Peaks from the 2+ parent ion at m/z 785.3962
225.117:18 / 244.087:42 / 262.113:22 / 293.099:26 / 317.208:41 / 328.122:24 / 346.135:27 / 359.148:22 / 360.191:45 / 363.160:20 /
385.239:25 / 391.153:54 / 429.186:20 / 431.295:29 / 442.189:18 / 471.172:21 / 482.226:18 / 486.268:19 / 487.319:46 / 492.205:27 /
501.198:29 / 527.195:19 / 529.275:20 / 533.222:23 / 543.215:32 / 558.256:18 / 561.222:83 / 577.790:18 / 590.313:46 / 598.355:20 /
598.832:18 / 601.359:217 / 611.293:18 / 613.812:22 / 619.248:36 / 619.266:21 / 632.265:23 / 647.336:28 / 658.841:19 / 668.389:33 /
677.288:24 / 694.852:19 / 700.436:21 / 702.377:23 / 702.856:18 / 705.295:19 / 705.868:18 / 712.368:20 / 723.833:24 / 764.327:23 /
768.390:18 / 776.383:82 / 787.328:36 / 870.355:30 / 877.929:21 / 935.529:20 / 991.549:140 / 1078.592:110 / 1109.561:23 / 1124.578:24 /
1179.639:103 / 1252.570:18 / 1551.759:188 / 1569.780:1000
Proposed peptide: FGGETSGSFVNGILGK
Est. probability: 0.90
PTMs: none; Formula: C70H108N18O23; Monoisotopic mass: 1568.7835 Da; Explained intensity: 61%; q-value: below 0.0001; Observed mass: 1568.778 Da; Residues the ladder does not order: F1-G3, G7-F9, G12-K16
Ion assignments: 487.32: y5 | 601.36: y6 | 700.44: y7 | 991.55: y10 | 1078.59: y11 | 1179.64: y12 | 590.31: y12++ | 262.11: b3 | 391.15: b4 | 492.21: b5 | 870.36: b9 | 702.86: y15-H2O++ | 561.22: b6-H2O | 705.30: b8-H2O | 776.38: precursor-H2O++ | 1569.78: precursor

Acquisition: Proteins were subjected to digestion with trypsin.